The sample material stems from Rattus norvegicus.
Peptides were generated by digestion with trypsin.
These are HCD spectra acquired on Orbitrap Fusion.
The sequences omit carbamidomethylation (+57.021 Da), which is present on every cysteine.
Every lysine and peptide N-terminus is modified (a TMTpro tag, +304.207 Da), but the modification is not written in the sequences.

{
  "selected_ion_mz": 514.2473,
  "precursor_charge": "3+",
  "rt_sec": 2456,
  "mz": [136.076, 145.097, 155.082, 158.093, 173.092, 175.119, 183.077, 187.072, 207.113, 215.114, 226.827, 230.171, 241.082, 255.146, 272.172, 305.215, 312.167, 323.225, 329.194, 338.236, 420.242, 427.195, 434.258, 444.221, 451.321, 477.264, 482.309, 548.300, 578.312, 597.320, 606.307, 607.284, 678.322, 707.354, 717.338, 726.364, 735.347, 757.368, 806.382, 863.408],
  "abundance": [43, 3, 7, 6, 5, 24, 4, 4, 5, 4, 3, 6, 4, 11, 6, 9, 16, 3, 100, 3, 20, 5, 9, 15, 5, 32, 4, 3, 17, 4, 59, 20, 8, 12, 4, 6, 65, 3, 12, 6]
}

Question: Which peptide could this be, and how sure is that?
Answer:
#1 DGEEAGAYDGPR [near certain, 99%]

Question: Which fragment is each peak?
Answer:
Imm-Y: 136.076
GP internal: 155.082
y1-NH3: 158.093
y1: 175.119
GE internal: 187.072
y2-NH3: 255.146
y2: 272.172
whole tag: 305.215
y3-NH3: 312.167
y3: 329.194
b1: 420.242
y4-NH3: 427.195
y4: 444.221
b2: 477.264
a3: 578.312
b3: 606.307
y5: 607.284
y6: 678.322
a4: 707.354
b4-H2O: 717.338
b4: 735.347
b5: 806.382
b6: 863.408

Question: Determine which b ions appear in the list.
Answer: b1, b2, b3, b4, b5 and b6.

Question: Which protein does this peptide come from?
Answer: Protein disulfide-isomerase A3 (Pdia3, P11598), residues 108 to 119.